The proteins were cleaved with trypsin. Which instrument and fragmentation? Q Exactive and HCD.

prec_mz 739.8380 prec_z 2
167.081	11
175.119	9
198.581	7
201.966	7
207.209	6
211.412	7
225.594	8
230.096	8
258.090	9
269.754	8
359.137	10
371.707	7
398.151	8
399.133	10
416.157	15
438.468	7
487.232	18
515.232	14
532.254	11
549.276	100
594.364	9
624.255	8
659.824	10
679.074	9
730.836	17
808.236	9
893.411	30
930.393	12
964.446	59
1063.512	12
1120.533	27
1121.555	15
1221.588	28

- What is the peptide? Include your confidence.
  1) C[Carbamidomethyl]PTGVATQDPNYR, secure, 99%

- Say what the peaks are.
  175.119 = y1; 549.276 = y4; 893.411 = y7; 964.446 = y8; 1063.512 = y9; 532.254 = y9++; 1120.533 = y10; 1221.588 = y11; 659.824 = y12++; 258.090 = b2; 359.137 = b3; 416.157 = b4; 515.232 = b5; 930.393 = b9; 398.151 = b4-H2O; 230.096 = a2; 487.232 = a5; 730.836 = precursor-H2O++